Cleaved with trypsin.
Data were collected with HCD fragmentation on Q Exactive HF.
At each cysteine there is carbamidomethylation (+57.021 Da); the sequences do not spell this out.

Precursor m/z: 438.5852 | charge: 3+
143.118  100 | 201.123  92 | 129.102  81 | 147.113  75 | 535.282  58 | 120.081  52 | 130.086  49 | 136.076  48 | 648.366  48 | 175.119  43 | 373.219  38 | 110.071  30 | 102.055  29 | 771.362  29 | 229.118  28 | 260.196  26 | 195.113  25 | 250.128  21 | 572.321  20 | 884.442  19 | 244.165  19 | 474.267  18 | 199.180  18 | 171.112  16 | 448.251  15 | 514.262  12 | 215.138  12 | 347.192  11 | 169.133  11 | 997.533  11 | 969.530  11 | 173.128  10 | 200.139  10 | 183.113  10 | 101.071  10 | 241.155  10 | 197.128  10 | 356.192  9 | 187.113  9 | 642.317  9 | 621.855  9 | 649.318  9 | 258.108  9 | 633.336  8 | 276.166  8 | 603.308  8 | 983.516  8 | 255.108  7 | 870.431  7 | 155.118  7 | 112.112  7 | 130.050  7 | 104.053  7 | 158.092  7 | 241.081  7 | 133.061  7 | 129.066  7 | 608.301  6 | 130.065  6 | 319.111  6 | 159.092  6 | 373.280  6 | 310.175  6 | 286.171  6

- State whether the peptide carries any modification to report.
  Nope.

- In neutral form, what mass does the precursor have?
  The calculation (m/z − 1.00728) × 3 returns 1312.734 Da.

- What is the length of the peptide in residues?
  A total of 11 residues.

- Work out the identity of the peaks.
  - 147.113: y1
- 260.196: y2
- 373.280: y3
- 572.321: y9^2
- 621.855: y10^2
- 171.112: b2
- 129.102: y1-H2O
- 130.086: y1-NH3
- 143.118: a2
- 514.262: int(DRLE)
- 101.071: Q immonium
- 102.055: E immonium

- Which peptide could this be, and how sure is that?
  1. AVDRLEQELLK 99%

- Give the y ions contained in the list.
  y1, y2, y3, y9 and y10.

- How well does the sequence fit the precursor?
  The theoretical m/z is 438.5856, which gives an error of -1.0 ppm.

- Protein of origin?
  Coiled-coil domain-containing protein 137 (Ccdc137, Q8R0K4), residues 181 to 191.